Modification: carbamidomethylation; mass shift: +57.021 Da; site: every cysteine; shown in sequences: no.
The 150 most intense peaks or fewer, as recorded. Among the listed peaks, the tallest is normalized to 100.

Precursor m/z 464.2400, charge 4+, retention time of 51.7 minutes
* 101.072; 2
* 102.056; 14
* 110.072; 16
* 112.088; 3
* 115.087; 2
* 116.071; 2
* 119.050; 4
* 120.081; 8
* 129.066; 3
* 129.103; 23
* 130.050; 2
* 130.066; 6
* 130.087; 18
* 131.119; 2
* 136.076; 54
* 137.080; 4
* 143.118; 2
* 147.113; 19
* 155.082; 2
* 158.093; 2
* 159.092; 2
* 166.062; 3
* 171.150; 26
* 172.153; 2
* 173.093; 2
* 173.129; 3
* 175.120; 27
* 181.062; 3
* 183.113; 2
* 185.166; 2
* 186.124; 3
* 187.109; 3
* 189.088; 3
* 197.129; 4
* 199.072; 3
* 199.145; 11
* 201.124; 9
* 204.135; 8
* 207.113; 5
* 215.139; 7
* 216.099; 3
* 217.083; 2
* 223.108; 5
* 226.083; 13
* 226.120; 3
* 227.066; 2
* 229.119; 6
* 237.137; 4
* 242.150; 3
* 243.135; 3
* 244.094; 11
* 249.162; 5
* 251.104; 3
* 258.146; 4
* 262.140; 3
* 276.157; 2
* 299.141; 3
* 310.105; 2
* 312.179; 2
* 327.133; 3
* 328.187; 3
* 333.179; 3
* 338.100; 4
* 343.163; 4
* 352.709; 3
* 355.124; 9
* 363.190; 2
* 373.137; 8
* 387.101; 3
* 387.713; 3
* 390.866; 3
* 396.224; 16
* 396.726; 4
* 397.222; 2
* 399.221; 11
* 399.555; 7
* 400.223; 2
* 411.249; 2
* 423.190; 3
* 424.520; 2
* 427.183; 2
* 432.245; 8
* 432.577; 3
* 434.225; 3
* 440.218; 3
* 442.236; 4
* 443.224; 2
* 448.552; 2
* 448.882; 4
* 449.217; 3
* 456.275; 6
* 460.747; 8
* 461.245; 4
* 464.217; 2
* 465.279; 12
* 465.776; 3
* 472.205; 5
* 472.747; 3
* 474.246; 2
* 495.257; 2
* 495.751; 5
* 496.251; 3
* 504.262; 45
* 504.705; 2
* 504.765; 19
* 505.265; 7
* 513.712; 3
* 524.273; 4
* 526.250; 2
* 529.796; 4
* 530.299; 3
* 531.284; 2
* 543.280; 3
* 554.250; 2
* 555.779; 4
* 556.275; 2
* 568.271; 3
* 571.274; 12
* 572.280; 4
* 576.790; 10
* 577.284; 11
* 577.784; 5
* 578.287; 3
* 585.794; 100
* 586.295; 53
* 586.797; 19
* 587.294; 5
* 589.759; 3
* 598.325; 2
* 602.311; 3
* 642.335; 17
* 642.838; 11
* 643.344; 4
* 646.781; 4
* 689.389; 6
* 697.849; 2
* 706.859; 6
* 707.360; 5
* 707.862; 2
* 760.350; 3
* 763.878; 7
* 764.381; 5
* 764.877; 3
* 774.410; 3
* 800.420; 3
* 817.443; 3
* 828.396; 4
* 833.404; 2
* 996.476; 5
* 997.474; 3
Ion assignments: 175.120 [y1 +R], 312.179 [y2 +H], 411.249 [y3 +V], 352.709 [y5^2 +HR], 396.224 [y6^2 +S], 460.747 [y7^2 +E], 504.262 [y8^2 +S], 585.794 [y9^2 +Y], 390.866 [y9^3], 642.335 [y10^2 +I], 706.859 [y11^2 +E], 763.878 [y12^2 +N], 828.396 [y13^2 +E], 199.145 [b2 +VV], 328.187 [b3 +E], 442.236 [b4 +N], 571.274 [b5 +E], 158.093 [y1-NH3], 774.410 [y6-NH3], 387.713 [y6-NH3^2], 495.257 [y8-H2O^2], 495.751 [y8-NH3^2], 576.790 [y9-H2O^2], 577.284 [y9-NH3^2], 697.849 [y11-H2O^2], 554.250 [b5-NH3], 171.150 [a2], 543.280 [a5], 189.088 [internal SE-CO], 199.072 [internal SE-H2O], 201.124 [internal VE-CO], 215.139 [internal EI-CO], 216.099 [internal EN-CO], 217.083 [internal SE], 223.108 [internal YS-CO], 226.083 [internal EN-H2O], 229.119 [internal VE], 237.137 [internal VH], 243.135 [internal EI], 244.094 [internal EN], 251.104 [internal YS], 343.163 [internal VEN], 355.124 [internal ENE-H2O], 373.137 [internal ENE], 472.205 [internal VENE], 530.299 [internal HRVH], 102.056 [immonium E], 110.072 [immonium H], 112.088 [immonium R-NH3], 136.076 [immonium Y], 137.080 [immonium Y iso1], 172.153 [a2 iso1], 396.726 [y6^2 iso1], 461.245 [y7^2 iso1], 496.251 [y8-NH3^2 iso1], 504.765 [y8^2 iso1], 505.265 [y8^2 iso2], 572.280 [b5 iso1], 577.784 [y9-NH3^2 iso1], 578.287 [y9-NH3^2 iso2], 586.295 [y9^2 iso1], 586.797 [y9^2 iso2], 587.294 [y9^2 iso3], 642.838 [y10^2 iso1], 643.344 [y10^2 iso2], 707.360 [y11^2 iso1], 707.862 [y11^2 iso2], 764.381 [y12^2 iso1], 764.877 [y12^2 iso2]
Interpretation: VVENEIYSESHRVHR
ID confidence: high, 99%
Mods: none
Chemical formula: C79H124N26O26
Calculated monoisotopic mass: 1852.9180 Da
Precursor mass error: +6.9 ppm
Share of listed intensity explained: 68%
Bonds covered: 12 of 14
From protein: RCC1-like G exchanging factor-like protein (RCC1L, Q96I51)
Species: Homo sapiens
Observed mass: 1852.931 Da

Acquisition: Sample: Homo sapiens. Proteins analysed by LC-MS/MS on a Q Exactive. Conditions of this sample: method: Q Exactive, LC-MS/MS. Protease: trypsin. Fragmentation technique: HCD.